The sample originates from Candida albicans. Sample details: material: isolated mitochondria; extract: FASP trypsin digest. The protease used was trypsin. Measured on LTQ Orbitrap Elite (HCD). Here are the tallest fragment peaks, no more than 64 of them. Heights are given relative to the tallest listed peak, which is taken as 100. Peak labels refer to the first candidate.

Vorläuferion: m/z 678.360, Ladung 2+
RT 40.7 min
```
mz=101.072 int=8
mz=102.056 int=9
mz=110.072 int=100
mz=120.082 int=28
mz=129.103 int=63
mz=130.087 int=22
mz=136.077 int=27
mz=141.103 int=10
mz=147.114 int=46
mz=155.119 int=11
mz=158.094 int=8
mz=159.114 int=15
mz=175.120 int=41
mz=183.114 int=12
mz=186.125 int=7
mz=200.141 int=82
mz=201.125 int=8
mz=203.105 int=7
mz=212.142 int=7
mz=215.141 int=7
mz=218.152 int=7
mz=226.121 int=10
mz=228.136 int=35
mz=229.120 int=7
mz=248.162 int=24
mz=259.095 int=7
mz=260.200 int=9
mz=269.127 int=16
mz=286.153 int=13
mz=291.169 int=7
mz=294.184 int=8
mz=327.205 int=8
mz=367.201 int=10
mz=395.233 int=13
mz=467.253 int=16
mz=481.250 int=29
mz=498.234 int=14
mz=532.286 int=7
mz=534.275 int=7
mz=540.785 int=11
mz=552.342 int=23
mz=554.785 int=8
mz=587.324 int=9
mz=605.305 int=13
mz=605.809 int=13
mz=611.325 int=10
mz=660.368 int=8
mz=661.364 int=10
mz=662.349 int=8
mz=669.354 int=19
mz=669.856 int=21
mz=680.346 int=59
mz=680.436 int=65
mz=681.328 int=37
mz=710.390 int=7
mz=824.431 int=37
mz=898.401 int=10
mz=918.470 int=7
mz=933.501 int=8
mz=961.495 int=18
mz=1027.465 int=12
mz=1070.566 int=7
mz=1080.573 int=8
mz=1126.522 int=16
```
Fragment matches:
m/z 147.114: y1
m/z 248.162: y2
m/z 395.233: y3
m/z 532.286: y4
m/z 1070.566: y9
m/z 286.153: b2
m/z 498.234: b4
m/z 611.325: b5
m/z 710.390: b6
m/z 824.431: b7
m/z 961.495: b8
m/z 481.250: b8(2+)
m/z 554.785: b9(2+)
m/z 605.305: b10(2+)
m/z 129.103: y1-H2O
m/z 130.087: y1-NH3
m/z 269.127: b2-NH3
m/z 102.056: a1
m/z 933.501: a8
m/z 669.354: precursor-H2O(2+)
m/z 669.856: precursor-NH3(2+)
m/z 327.205: int(LVN)
m/z 110.072: imm(H)
m/z 120.082: imm(F)
m/z 605.809: b10(2+) isotope
Peptide: ERPDLVNHFTK
Certainty: 99%
Competing matches: none
Mods: none
Molecular formula: C60H94N18O18
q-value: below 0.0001